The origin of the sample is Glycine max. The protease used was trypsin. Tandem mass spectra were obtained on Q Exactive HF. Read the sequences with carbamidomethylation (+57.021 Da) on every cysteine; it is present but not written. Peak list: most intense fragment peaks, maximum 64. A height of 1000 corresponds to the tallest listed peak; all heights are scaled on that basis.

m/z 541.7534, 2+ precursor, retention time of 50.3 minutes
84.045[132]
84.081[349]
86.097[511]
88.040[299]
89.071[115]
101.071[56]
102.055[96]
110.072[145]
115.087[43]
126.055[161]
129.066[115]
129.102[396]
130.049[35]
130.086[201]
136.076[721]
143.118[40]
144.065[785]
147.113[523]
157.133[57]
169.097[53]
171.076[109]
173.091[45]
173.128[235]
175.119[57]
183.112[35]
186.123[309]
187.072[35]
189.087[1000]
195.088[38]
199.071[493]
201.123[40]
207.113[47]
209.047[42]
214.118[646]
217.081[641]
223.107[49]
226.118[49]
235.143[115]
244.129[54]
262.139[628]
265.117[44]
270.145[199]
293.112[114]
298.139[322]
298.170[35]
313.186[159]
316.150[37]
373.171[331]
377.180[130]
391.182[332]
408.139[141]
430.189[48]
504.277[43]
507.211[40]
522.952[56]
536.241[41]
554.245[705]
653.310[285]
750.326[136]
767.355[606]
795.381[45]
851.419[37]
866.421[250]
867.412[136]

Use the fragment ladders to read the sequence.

A neutral mass of 1081.492 Da follows from the precursor at m/z 541.7534 with charge 2+.

y series, reading in from the C-terminus, initial value water plus a proton (19.018):
y1 147.113: +128.095 = K
y2 262.139: +115.026 = D
y3 391.182: +129.043 = E
y4 554.245: +163.063 = Y
y5 653.310: +99.065 = V
y6 767.355: +114.045 = N
y7 866.421: +99.066 = V
From the last y ion up to MH+: 216.08 = a gap that could be D + T, or E + S

b ladder, starting at 1.007 for a proton, read from the N-terminus:
b2 217.081: +216.074 = a gap that could be D + T, or E + S
b3 316.150: +99.069 = V
b4 430.189: +114.039 = N

Combined: [gap 216.074]VNVYEDK. These steps give only the mass of each gap.

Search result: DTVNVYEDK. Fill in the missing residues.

Gap 216.074 -> DT (216.075)
The peptide's calculated mass is 1081.493 Da.

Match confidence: 99%
Peak labels: y1 147.11, y2 262.14, y3 391.18, y4 554.25, y5 653.31, y6 767.36, y7 866.42, b2 217.08, b3 316.15, b4 430.19, y1-18 129.10, y1-17 130.09, y2-18 244.13, y3-18 373.17, y6-17 750.33, b2-18 199.07, b3-18 298.14, a1 88.04, a2 189.09, TV-28 internal 173.13, TV-18 internal 183.11, VN-28 internal 186.12, TV internal 201.12, VN internal 214.12, YE-28 internal 265.12, YE internal 293.11, VNV internal 313.19, NVY internal 377.18, YED internal 408.14, VYED internal 507.21, immonium E-18 84.05, immonium K-17 84.08, immonium E 102.06, immonium Y 136.08